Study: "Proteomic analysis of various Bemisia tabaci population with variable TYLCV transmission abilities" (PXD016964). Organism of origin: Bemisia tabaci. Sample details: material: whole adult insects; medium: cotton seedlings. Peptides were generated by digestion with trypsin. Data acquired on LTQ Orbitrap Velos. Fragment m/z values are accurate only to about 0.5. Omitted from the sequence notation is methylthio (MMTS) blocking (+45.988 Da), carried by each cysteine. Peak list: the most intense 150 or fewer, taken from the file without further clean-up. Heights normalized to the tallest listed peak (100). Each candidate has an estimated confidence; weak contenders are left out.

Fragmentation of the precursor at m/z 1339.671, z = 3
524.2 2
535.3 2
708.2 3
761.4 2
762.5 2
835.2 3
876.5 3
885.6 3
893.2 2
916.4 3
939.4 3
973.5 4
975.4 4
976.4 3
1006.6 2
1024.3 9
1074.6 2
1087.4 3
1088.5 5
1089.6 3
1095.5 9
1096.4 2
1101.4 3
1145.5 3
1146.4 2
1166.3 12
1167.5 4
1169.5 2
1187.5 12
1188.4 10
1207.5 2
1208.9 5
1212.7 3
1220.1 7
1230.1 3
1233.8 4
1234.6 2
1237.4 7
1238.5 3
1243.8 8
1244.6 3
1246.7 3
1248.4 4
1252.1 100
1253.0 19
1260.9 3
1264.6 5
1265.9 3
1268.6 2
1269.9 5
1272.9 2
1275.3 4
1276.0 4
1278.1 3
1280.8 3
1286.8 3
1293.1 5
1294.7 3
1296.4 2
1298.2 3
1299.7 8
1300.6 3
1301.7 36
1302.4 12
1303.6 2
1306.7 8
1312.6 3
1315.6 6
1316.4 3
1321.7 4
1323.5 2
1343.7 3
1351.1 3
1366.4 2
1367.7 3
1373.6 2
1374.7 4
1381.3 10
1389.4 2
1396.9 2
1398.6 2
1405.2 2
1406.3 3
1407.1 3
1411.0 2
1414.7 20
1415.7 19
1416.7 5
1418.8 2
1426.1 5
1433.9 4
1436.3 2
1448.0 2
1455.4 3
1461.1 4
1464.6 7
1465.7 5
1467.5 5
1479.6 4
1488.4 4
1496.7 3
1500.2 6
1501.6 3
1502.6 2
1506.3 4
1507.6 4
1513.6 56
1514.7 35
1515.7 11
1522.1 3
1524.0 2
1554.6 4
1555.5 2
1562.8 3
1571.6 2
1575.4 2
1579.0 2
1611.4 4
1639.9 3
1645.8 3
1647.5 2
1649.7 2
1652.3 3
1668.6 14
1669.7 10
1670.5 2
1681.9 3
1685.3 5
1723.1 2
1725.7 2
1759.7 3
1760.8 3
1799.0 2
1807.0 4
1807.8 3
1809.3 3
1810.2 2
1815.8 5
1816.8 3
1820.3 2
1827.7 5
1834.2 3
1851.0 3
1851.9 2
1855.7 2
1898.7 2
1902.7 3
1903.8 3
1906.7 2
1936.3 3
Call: TLGKPESYVIVQVVPDQM(ox)LSFGGSTEAAANCLLMSIGK picked at isotope +1
Confidence in the match: 85%
Lower-ranked matches: none in contention
Theoretical neutral mass: 4014.9815 Da
Share of listed intensity explained: 50%
Backbone bonds with an ion: 16 of 37
Protein: L-dopachrome isomerase (BEMITA_LOCUS6877, A0A9P0G3U9)
Protein positions: 30-67
Species: Bemisia tabaci
Neutral mass: 4015.991 Da (M+1 peak)
Order not shown by the fragments: T1-V9, I10-V11, P15-D16, Q17-L19, S20-F21, N30-C31, L32-K38
Explained peaks: 761.4 is y7 | 975.4 is b9 | 976.4 is b9 M+1 | 1024.3 is y9 | 1095.5 is y10 | 1096.4 is y10 M+1 | 1166.3 is y11 | 1167.5 is y11 M+1 | 1169.5 is b11-H2O | 1187.5 is b11 | 1188.4 is b11 M+1 | 1237.4 is y12 | 1238.5 is y12 M+1 | 1252.1 is y24++ | 1299.7 is y37-H2O+++ | 1301.7 is y25++ | 1315.6 is b12 | 1366.4 is y13 | 1381.3 is b26-H2O++ or b26-NH3++ | 1414.7 is b13 | 1415.7 is b13 M+1 | 1467.5 is y14 | 1513.6 is b14 | 1514.7 is b14 M+1 | 1554.6 is y15 | 1555.5 is y15 M+1 | 1668.6 is y17 | 1669.7 is y17 M+1 | 1725.7 is b16 | 1902.7 is y19 | 1903.8 is y19 M+1